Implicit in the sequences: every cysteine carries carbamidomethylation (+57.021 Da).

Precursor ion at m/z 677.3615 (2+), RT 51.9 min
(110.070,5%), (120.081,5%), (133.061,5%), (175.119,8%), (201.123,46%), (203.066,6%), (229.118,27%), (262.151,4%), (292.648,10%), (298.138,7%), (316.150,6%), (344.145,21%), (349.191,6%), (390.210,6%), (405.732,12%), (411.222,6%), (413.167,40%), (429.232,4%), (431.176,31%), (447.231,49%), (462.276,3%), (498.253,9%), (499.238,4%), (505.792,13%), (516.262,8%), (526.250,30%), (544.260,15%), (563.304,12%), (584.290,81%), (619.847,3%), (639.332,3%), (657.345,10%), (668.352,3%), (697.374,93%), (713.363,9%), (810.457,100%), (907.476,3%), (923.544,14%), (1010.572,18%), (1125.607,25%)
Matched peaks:
175.12  y1
262.15  y2
390.21  y4
447.23  y5
584.29  y6
292.65  y6²⁺
697.37  y7
349.19  y7²⁺
810.46  y8
405.73  y8²⁺
923.54  y9
462.28  y9²⁺
1010.57  y10
505.79  y10²⁺
1125.61  y11
563.30  y11²⁺
619.85  y12²⁺
229.12  b2
344.15  b3
431.18  b4
544.26  b5
657.35  b6
413.17  b4-H2O
526.25  b5-H2O
639.33  b6-H2O
201.12  a2
316.15  a3
516.26  a5
668.35  precursor-H2O²⁺
203.07  internal-DS
429.23  internal-LDSI
110.07  immonium H
Hits:
1. DLDSIILHGGASR | 0.99
Calculated monoisotopic mass: 1352.7048 Da
Mass error: +2.7 ppm
Cleavages seen: 11 of 12
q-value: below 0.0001
Protein: Uncharacterized protein (SMACR_08187, A0A8S8ZLK3)
Position in protein: 399-411

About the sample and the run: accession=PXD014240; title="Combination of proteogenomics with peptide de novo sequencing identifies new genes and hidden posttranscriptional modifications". The biological material was derived from Sordaria macrospora. The sample: strain: R19027 (wild type); genotype: wild type; genome: PRJNA391581; material: mycelium; time: 7 days; medium: BMM liquid medium; method: trypsin digestion, pH 8. Digestion of the proteins employed trypsin.